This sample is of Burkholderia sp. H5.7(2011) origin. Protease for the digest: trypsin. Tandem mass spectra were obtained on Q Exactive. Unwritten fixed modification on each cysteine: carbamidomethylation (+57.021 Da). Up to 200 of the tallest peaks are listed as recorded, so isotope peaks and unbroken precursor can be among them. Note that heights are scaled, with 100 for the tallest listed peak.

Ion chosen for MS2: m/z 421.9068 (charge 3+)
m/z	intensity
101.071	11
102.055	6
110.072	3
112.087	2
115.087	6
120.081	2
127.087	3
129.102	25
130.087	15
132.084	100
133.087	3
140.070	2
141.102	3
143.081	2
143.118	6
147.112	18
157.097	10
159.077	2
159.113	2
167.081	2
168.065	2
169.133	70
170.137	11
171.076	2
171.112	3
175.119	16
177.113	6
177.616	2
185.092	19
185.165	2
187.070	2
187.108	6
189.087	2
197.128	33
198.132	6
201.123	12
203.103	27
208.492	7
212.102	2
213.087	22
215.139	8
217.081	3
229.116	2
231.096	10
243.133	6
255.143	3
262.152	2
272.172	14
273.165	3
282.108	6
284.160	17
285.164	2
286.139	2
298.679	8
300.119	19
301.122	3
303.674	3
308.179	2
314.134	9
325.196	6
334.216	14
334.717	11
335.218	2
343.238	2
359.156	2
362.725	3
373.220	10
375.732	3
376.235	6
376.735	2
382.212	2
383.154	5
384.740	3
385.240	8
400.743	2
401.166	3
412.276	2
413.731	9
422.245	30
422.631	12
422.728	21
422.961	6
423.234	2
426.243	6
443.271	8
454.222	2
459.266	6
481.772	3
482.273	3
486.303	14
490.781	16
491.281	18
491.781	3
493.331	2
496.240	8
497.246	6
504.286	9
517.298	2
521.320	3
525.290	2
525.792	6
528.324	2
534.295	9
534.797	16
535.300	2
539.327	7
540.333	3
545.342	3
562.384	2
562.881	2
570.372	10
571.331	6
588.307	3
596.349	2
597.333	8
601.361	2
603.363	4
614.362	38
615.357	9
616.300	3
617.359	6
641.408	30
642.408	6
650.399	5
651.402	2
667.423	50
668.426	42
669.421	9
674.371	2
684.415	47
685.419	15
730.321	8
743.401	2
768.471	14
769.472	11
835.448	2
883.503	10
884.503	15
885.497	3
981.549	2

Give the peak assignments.
y1: 147.112
y5: 570.372
y6: 667.423
y6 2+: 334.216
y7: 768.471
y7 2+: 384.740
y8: 883.503
y9 2+: 490.781
y10 2+: 534.295
b2: 197.128
b3: 284.160
b5: 496.240
y1-H2O: 129.102
y1-NH3: 130.087
y6-NH3: 650.399
y7-H2O 2+: 375.732
y9-H2O 2+: 481.772
y10-H2O 2+: 525.290
a2: 169.133
int SPD-H2O: 282.108
int SPD: 300.119
int PDT: 314.134
int PAR: 325.196
int SPDT: 401.166
int TPAR: 426.243
int PARPV: 521.320
immonium R-NH3: 112.087
a2 iso1: 170.137
b2 iso1: 198.132
b3 iso1: 285.164
int SPD iso1: 301.122
y6 2+ iso1: 334.717
y6 2+ iso2: 335.218
y9-H2O 2+ iso1: 482.273
y9 2+ iso1: 491.281
y9 2+ iso2: 491.781
y6-NH3 iso1: 651.402
y6 iso1: 668.426
y7 iso1: 769.472

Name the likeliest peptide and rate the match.
- PVSPDTPARPVK: near certain

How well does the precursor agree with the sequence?
By calculation the m/z is 421.9067, which means an error of +0.2 ppm.

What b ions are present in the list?
b2, b3 and b5.

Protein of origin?
DUF427 domain-containing protein (JAO13_04035, A0A8I1APX3, Burkholderia cepacia), residues 2 to 13 (other genes whose proteins hold it: 4).

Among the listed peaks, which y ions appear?
y1, y5, y6, y7, y8, y9 and y10.